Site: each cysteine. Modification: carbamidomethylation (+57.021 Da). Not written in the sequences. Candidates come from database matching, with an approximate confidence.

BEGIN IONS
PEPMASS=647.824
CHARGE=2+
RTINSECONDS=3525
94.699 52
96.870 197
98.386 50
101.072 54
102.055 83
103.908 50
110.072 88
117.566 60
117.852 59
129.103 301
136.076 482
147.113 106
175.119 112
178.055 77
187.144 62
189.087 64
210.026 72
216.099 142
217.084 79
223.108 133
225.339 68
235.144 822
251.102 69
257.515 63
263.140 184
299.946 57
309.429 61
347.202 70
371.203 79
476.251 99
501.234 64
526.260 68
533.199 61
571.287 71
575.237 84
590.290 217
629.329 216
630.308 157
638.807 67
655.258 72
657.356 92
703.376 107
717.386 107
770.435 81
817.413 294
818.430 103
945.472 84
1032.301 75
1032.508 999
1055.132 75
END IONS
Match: YVSQNLNETAR
Estimated probability: 99%
PTMs: none
Formula: C54H87N17O20
Monoisotopic mass: 1293.6313 Da
Matched intensity: 55%
Bond coverage: 8 of 10
Taxon: Saccharomyces cerevisiae
Interpreted peaks: y1 175.119 | y3 347.202 | y4 476.251 | y5 590.290 | y6 703.376 | y7 817.413 | y8 945.472 | y9 1032.508 | b2 263.140 | b5-NH3 575.237 | a2 235.144 | internal-SQ 216.099 | Imm-Q 101.072 | Imm-E 102.055 | Imm-Y 136.076

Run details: The biological material was derived from Saccharomyces cerevisiae. The sample: treatment: anti-FLAG pull-down (bait Xrn1-FLAG); extract: SDS-PAGE in-gel tryptic digest. The digestion used trypsin. Precursors were fragmented using HCD; instrument: Q Exactive.